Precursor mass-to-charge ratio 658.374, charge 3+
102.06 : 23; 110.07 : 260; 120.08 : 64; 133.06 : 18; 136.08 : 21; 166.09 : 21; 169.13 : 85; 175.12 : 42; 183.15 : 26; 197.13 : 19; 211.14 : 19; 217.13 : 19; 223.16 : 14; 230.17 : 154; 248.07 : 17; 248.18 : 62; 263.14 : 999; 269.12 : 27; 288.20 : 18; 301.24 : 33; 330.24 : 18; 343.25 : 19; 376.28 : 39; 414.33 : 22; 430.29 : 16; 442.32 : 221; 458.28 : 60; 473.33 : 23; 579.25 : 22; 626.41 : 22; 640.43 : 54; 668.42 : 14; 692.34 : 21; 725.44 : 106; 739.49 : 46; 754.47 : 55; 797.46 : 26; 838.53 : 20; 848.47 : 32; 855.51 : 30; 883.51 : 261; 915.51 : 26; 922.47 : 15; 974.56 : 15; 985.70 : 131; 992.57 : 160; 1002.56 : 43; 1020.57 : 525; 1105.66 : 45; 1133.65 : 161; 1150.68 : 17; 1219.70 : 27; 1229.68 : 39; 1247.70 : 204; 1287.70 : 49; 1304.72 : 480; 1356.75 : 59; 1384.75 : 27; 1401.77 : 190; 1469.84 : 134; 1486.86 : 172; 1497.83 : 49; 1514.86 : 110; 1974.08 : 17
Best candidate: (tmt)-VIPSQEHLNGPLPVPF, 98%
PTMs: a TMT 6/10/11-plex tag on the N-terminus
Formula: C90[13C]4H146N21[15N]O24
Theoretical neutral mass: 1972.0985 Da
Share of listed intensity explained: 81%
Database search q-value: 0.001
Protein's organism: Homo sapiens
Residues the ladder does not order: V1-I2, P3-S4, P13-V14
Assignments:
102.06 : 23 Imm-E; 110.07 : 260 Imm-H; 120.08 : 64 Imm-F; 133.06 : 18 unassigned; 136.08 : 21 unassigned; 166.09 : 21 y1; 169.13 : 85 internal-PV-CO; 175.12 : 42 unassigned; 183.15 : 26 internal-IP-CO; 197.13 : 19 internal-PV; 211.14 : 19 internal-IP; 217.13 : 19 unassigned; 223.16 : 14 unassigned; 230.17 : 154 whole tag; 248.07 : 17 unassigned; 248.18 : 62 unassigned; 263.14 : 999 y2; 269.12 : 27 internal-NGP; 288.20 : 18 unassigned; 301.24 : 33 a1; 330.24 : 18 unassigned; 343.25 : 19 unassigned; 376.28 : 39 unassigned; 414.33 : 22 a2; 430.29 : 16 unassigned; 442.32 : 221 b2; 458.28 : 60 unassigned; 473.33 : 23 unassigned; 579.25 : 22 internal-PSQEH; 626.41 : 22 b4; 640.43 : 54 unassigned; 668.42 : 14 unassigned; 692.34 : 21 internal-PSQEHL; 725.44 : 106 unassigned; 739.49 : 46 unassigned; 754.47 : 55 b5; 797.46 : 26 unassigned; 838.53 : 20 unassigned; 848.47 : 32 unassigned; 855.51 : 30 a6; 883.51 : 261 b6; 915.51 : 26 unassigned; 922.47 : 15 unassigned; 974.56 : 15 unassigned; 985.70 : 131 unassigned; 992.57 : 160 a7; 1002.56 : 43 b7-H2O; 1020.57 : 525 b7; 1105.66 : 45 a8; 1133.65 : 161 b8; 1150.68 : 17 unassigned; 1219.70 : 27 a9; 1229.68 : 39 b9-H2O; 1247.70 : 204 b9; 1287.70 : 49 b10-NH3; 1304.72 : 480 b10; 1356.75 : 59 unassigned; 1384.75 : 27 b11-NH3; 1401.77 : 190 b11; 1469.84 : 134 unassigned; 1486.86 : 172 a12; 1497.83 : 49 b12-NH3; 1514.86 : 110 b12; 1974.08 : 17 unassigned

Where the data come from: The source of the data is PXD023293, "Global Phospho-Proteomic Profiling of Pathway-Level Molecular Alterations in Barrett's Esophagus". Sampled organism(s): Homo sapiens. Experimental condition: material: esophageal biopsy; multiplexed: Barrett's esophagus, paired adjacent normal and non-Barrett's control biopsies. Proteolytic enzyme: trypsin. MS/MS acquired on Q Exactive HF-X. Fragment m/z values are singly charged equivalents where a charge could be assigned, and as recorded otherwise.